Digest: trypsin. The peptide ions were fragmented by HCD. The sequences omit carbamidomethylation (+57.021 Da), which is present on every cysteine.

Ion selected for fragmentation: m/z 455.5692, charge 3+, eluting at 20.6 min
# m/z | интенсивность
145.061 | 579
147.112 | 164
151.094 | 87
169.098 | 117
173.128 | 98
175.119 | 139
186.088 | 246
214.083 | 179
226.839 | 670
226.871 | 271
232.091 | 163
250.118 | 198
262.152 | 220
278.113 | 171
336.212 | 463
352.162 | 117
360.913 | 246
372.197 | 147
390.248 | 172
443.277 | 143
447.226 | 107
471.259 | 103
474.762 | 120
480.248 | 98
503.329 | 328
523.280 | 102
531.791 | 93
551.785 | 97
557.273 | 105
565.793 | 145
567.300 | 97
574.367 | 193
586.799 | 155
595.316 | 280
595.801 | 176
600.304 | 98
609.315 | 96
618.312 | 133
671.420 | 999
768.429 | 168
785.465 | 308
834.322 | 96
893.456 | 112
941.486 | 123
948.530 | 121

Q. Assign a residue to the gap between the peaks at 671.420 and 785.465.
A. Gap: 114.045 | Match: asparagine (N) | Residue mass: 114.043

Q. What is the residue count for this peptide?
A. 13 residues long.

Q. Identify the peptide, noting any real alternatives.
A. SGSANYNPALKSR
Reliability: 0.99
Other contenders: n/a

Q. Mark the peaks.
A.
175.12 y1
262.15 y2
390.25 y3
503.33 y4
574.37 y5
671.42 y6
336.21 y6++
785.47 y7
948.53 y8
474.76 y8++
531.79 y9++
567.30 y10++
145.06 b2
232.09 b3
595.80 b12++
768.43 y7-NH3
523.28 y9-NH3++
214.08 b3-H2O
586.80 b12-H2O++
169.10 int(PA)
186.09 int(AN)
250.12 int(NY-CO)
278.11 int(NY)

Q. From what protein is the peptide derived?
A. Ig mu chain C region (IGHM, A0A3Q2H908), residues 73 to 85; it is shared, with other genes numbering 1.

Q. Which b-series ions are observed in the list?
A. b2, b3 and b12.

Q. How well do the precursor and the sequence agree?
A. Taking 455.5688 as the calculated m/z, the error equals +1.0 ppm.